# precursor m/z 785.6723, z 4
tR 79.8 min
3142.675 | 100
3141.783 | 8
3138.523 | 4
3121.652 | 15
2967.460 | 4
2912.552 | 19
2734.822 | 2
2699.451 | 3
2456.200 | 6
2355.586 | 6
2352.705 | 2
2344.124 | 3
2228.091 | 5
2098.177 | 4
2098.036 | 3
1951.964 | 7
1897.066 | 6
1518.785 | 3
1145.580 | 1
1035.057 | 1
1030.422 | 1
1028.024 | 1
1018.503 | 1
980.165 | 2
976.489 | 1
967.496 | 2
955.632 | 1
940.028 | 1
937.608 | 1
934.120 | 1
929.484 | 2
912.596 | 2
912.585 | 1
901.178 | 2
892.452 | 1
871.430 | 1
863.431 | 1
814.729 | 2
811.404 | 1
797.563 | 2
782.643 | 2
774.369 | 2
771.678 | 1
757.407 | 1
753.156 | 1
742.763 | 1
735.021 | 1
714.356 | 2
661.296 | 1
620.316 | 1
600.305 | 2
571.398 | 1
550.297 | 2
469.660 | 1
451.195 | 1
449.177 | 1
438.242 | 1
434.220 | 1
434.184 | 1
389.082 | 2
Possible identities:
  NISQKDIEDSIKGELSGHFEDLLLAIVR [90%]
Calculated mass: 3138.6561 Da; Share of listed intensity explained: 21%; Backbone bonds with an ion: 7 of 27; Order not fixed by the main ion series: N1-I2, S3-I11, K12-H18, F19-E20, L24-R28
Assigned peaks: 571.398 is y5, 797.563 is y7, 912.585 is y8, 940.028 is y17-H2O^2, 967.496 is b18-H2O^2, 976.489 is b18^2, 1897.066 is y17, 1951.964 is b18, 2228.091 is b20, 2456.200 is b22, 2912.552 is y26

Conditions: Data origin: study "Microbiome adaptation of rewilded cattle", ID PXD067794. Origin (species): Bos taurus. Proteins were subjected to digestion with trypsin. Source instrument: timsTOF Pro.